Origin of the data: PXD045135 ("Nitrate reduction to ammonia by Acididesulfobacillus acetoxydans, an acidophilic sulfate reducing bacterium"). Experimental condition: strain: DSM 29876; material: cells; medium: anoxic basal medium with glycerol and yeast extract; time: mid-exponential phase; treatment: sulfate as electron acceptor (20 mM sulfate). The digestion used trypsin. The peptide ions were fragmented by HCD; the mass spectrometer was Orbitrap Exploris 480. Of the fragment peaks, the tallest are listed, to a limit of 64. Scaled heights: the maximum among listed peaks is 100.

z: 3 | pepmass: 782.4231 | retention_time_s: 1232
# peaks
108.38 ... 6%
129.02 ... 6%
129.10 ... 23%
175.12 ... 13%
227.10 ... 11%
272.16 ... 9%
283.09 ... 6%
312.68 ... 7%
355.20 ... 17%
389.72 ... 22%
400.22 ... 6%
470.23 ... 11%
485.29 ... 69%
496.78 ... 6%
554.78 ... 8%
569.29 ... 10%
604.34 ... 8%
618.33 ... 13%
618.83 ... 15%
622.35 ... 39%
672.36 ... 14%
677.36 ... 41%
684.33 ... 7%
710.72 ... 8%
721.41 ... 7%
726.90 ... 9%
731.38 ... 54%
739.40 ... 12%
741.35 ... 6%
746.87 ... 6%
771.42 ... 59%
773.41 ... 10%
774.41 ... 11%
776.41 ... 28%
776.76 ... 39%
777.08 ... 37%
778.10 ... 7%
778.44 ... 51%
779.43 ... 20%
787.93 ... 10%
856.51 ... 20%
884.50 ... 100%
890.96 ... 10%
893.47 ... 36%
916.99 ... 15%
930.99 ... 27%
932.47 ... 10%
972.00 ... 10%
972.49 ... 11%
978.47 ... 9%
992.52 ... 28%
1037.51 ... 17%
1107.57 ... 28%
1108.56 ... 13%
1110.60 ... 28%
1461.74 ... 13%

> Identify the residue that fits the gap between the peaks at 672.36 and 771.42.
The gap amounts to 99.06; the matching residue is valine (V) at residue mass 99.07.

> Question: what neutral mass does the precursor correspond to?
2344.247 Da, calculated as (m/z − 1.00728) × 3.

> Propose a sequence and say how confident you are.
  ERIMAAVLPEKDVDGVHPVNR | secure

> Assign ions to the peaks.
b8+ 884.50; y4+ 485.29; b7+ 771.42; y13++ 731.38; y7+ 778.44; b12++ 677.36; y5+ 622.35; p-NH3+++ 776.76; y8+ 893.47; y10+ 1107.57; y9+ 992.52; b10+ 1110.60; p-H2O+++ 776.41; b17++ 930.99; y7++ 389.72; a8+ 856.51; internal PEK 355.20; y11++ M+1 618.83; b6+ 672.36; y1+ 175.12; y11++ 618.33; y13+ 1461.74; internal PEKD 470.23; internal PE 227.10; y14++ 787.93; internal PEKDV 569.29; b13++ 726.90; y6+ 721.41; y9++ 496.78